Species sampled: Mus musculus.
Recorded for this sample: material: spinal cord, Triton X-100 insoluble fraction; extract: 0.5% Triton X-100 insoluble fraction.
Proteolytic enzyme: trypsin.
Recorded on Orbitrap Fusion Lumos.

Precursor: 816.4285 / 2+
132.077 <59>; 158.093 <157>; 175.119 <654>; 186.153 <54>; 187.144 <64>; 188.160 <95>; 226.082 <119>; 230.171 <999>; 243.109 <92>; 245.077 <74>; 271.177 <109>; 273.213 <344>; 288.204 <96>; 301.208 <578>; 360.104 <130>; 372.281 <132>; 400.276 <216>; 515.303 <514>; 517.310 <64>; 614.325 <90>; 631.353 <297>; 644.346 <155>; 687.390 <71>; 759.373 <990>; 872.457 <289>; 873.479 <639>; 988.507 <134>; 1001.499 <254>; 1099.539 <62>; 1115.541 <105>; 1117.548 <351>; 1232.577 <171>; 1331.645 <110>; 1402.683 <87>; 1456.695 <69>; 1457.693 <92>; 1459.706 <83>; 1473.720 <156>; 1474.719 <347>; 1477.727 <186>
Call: [TMT6plex]-AVDEDLENQTLR (secure, 99%)
Mods: a TMT 6/10/11-plex tag on the N-terminus
Mass error: +3.6 ppm
Share of listed intensity explained: 84%
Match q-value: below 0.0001
From protein: Kinesin-associated protein 3 (Kifap3, P70188)
Protein positions: 247-258
Species: Mus musculus
Neutral mass: 1630.842 Da
Residues the ladder does not order: Q9-T10
Annotated peaks: cleaved tag = 230.171 | b5+ = 759.373 | y1+ = 175.119 | y7+ = 873.479 | b1+ = 301.208 | b3+ = 515.303 | y9+ = 1117.548 | a1+ = 273.213 | y5+ = 631.353 | b6+ = 872.457 | b7+ = 1001.499 | b2+ = 400.276 | y10+ = 1232.577 | y1-NH3+ = 158.093 | b4+ = 644.346 | y8+ = 988.507 | a2+ = 372.281 | int DED = 360.104 | y11+ = 1331.645 | y2-NH3+ = 271.177 | b8+ = 1115.541 | y2+ = 288.204 | int NQ = 243.109 | y5-NH3+ = 614.325 | int DE = 245.077 | y4+ = 517.310 | y9-H2O+ = 1099.539